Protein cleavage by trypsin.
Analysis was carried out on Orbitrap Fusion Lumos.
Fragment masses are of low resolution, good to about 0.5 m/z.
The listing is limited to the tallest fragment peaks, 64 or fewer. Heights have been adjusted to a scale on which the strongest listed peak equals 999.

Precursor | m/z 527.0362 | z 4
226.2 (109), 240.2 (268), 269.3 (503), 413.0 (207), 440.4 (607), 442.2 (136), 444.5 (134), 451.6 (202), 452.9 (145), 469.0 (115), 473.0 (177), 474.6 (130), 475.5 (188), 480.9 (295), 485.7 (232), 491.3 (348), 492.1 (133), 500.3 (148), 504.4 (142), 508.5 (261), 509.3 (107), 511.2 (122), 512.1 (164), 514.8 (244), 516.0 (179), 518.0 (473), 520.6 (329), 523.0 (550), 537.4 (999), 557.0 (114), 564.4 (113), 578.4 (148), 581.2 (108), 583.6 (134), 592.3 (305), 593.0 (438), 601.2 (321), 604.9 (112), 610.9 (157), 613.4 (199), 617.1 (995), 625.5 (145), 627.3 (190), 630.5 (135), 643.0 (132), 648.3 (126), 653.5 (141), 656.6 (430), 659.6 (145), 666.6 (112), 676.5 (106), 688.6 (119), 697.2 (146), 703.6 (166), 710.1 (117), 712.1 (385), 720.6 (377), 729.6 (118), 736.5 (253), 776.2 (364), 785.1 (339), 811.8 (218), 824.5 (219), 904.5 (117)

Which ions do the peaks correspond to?
440.4 [y4]; 537.4 [y5]; 269.3 [y5++]; 736.5 [y7]; 904.5 [y9]; 617.1 [y17+++]; 601.2 [b10++]; 785.1 [b14++]; 240.2 [b2-H2O]; 564.4 [b5-H2O]; 712.1 [b13-H2O++]; 776.2 [b14-H2O++]; 523.0 [parent-H2O++++]

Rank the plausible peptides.
- EKPQVQEKPHPAAQPPAPR, 99%

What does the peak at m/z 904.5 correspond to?
The m/z 904.5 peak is y9, meaning the last 9 residues (PAAQPPAPR), charge 1+.

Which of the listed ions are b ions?
b10 and b14.

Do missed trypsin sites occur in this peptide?
The peptide contains none.

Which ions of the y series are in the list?
y4, y5, y7, y9 and y17.